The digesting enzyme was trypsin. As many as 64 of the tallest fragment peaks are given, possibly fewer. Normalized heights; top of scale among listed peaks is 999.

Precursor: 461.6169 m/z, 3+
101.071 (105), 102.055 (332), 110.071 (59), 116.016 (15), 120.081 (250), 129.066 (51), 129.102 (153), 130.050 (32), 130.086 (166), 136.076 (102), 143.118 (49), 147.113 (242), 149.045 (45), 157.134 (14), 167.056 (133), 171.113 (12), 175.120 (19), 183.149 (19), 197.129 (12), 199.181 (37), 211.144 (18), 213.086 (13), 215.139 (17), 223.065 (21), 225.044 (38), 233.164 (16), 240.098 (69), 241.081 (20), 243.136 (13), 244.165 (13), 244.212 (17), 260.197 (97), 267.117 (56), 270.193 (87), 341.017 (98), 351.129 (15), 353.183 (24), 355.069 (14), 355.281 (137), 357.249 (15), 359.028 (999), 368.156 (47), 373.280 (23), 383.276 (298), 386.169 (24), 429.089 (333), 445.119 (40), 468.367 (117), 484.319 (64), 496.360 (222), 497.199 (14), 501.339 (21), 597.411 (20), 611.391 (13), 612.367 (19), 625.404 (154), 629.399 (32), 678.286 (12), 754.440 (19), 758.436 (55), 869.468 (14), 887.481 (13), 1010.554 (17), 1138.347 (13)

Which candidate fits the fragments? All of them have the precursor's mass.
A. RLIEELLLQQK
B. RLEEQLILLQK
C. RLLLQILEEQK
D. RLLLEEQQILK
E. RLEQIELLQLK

Candidate D, RLLLEEQQILK. For the b and y ions, the match counts are 5 for A, 3 for B, 5 for C, 13 for D and 4 for E.

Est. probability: 0.99
Matched peaks:
147.113	y1+
260.197	y2+
373.280	y3+
501.339	y4+
629.399	y5+
758.436	y6+
887.481	y7+
270.193	b2+
383.276	b3+
496.360	b4+
625.404	b5+
754.440	b6+
1010.554	b8+
129.102	y1-H2O+
130.086	y1-NH3+
484.319	y4-NH3+
612.367	y5-NH3+
869.468	y7-H2O+
355.281	a3+
468.367	a4+
597.411	a5+
368.156	internal-EQQ-H2O
386.169	internal-EQQ
101.071	Imm-Q
102.055	Imm-E